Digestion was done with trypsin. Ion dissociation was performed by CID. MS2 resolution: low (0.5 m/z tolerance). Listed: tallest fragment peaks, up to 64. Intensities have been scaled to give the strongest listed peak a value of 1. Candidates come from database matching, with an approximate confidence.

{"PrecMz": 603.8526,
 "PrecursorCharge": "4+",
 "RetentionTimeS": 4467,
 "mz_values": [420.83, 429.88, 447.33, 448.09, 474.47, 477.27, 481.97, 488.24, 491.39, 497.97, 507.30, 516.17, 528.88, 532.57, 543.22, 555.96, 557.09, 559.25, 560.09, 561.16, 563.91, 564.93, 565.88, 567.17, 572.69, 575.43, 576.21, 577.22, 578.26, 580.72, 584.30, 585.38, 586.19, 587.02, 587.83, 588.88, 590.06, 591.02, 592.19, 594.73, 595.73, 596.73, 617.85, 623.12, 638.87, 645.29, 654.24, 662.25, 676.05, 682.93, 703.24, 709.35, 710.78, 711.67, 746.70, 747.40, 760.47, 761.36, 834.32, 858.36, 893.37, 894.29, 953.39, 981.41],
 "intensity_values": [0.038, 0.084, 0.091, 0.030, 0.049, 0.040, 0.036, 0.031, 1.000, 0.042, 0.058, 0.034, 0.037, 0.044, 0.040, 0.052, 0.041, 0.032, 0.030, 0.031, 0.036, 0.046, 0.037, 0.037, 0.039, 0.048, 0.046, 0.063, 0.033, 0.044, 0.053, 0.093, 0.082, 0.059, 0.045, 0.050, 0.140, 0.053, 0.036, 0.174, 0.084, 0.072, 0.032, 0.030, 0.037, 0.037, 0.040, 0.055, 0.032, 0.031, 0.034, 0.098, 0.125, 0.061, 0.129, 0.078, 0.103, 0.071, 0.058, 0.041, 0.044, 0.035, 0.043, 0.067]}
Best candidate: KVKPDVLLGLSGVGGVFTEEVLR, 0.99
Mods: none; Calculated monoisotopic mass: 2411.3788 Da; Precursor error: +1.0 ppm; Share of listed intensity explained: 15%; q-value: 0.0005; Precursor neutral mass: 2411.381 Da
Peaks accounted for:
mz,ion
447.33,b8^2 or y7^2
590.06,b18^3
709.35,b21^3
710.78,b15^2
746.70,y6 or b22^3
760.47,y15^2 or b16^2